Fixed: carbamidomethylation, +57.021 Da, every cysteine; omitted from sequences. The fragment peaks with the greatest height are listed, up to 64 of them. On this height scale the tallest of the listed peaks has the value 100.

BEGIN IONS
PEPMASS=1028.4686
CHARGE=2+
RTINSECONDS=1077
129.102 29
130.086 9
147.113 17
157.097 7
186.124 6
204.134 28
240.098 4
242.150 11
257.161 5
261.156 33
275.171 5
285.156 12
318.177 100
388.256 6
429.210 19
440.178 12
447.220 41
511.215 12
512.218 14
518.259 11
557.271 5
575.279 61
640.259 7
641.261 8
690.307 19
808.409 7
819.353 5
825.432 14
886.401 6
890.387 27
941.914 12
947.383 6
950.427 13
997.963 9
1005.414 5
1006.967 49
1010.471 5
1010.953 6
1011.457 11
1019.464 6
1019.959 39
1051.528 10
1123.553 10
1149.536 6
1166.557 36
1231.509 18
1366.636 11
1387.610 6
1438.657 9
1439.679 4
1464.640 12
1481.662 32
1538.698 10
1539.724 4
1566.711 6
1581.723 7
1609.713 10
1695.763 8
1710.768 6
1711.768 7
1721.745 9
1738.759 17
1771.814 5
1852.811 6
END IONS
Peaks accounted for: {"147.113": "y1", "204.134": "y2", "261.156": "y3", "318.177": "y4", "447.220": "y5", "518.259": "y6", "575.279": "y7", "690.307": "y8", "819.353": "y9", "890.387": "y10", "1005.414": "y11", "1231.509": "y13", "1387.610": "y14", "886.401": "y17++", "950.427": "y18++", "157.097": "b1", "285.156": "b2", "825.432": "b6", "1051.528": "b8", "1166.557": "b9", "1366.636": "b11", "1481.662": "b12", "1538.698": "b13", "1609.713": "b14", "1738.759": "b15", "1852.811": "b17", "130.086": "y1-NH3", "186.124": "y2-H2O", "429.210": "y5-H2O", "557.271": "y7-H2O", "941.914": "y18-NH3++", "808.409": "b6-NH3", "1149.536": "b9-NH3", "1464.640": "b12-NH3", "1721.745": "b15-NH3", "129.102": "a1", "257.161": "a2", "1581.723": "a14", "1710.768": "a15", "1019.464": "prec-H2O++", "1019.959": "prec-NH3++", "1711.768": "a15 M+1"}
Possible peptides:
* [Carbamyl]-LQQQQRPEDAEDGAEGGGK - 0.99
Modified residues: carbamylation on the N-terminus; Formula: C81H130N28O35; Theoretical neutral mass: 2054.9253 Da; Error: -1.3 ppm; Explained intensity: 78%; Cleavages seen: 15 of 18; Protein match: RNA cytosine C(5)-methyltransferase NSUN2 (NSUN2, Q08J23); Position in protein: 10-28; Taxon: Homo sapiens; Order not fixed by the main ion series: P7-E8

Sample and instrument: Material from Homo sapiens was analysed. Sample details: clinical group: histologically normal; time: adult; material: monocytes; extract: basic reversed-phase peptide fractionation; method: basic reversed-phase fractionation, LTQ Orbitrap Elite; fraction: 05. Protease used: trypsin. These are HCD spectra.